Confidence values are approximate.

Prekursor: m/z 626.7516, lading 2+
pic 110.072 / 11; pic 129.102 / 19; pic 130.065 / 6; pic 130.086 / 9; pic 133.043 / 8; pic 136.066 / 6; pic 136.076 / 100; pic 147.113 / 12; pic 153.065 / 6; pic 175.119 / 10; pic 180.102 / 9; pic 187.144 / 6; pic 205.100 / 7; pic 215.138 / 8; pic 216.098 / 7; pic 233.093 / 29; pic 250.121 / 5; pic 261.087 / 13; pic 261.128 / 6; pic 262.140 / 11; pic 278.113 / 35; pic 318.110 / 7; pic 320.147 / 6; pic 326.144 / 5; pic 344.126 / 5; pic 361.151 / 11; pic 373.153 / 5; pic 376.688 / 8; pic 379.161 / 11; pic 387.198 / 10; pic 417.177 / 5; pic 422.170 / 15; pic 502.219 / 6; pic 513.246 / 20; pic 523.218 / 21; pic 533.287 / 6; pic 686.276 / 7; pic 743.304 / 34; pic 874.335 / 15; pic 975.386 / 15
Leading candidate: YNTMGYTC(+57.02)DK (confidence 99%)
Modified residues: carbamidomethylation on C8
Elemental formula: C52H77N13O19S2
Calculated monoisotopic mass: 1251.4900 Da
Mass error: -1.1 ppm
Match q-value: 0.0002
From protein: Complement C3 (LOC106605128, A0ABM3ETF7)
Location: 700-709
Organism: Salmo salar
Measured neutral mass: 1251.489 Da
Peak assignments:
- y1-H2O, 129.102
- y1-NH3, 130.086
- C(cam) immonium, 133.043
- Y immonium, 136.076
- y1, 147.113
- int TM-CO, 205.100
- int NT, 216.098
- int TM, 233.093
- a2, 250.121
- b2-NH3, 261.087
- y2, 262.140
- b2, 278.113
- b3-H2O, 361.151
- b3, 379.161
- y3, 422.170
- y4, 523.218
- y5, 686.276
- y6, 743.304
- y7, 874.335
- y8, 975.386

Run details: The sample under study is from Salmo salar. Experimental condition: material: blood serum. The peptides come from proteins digested with trypsin. Instrument used: Q Exactive. Fragmentation used: HCD.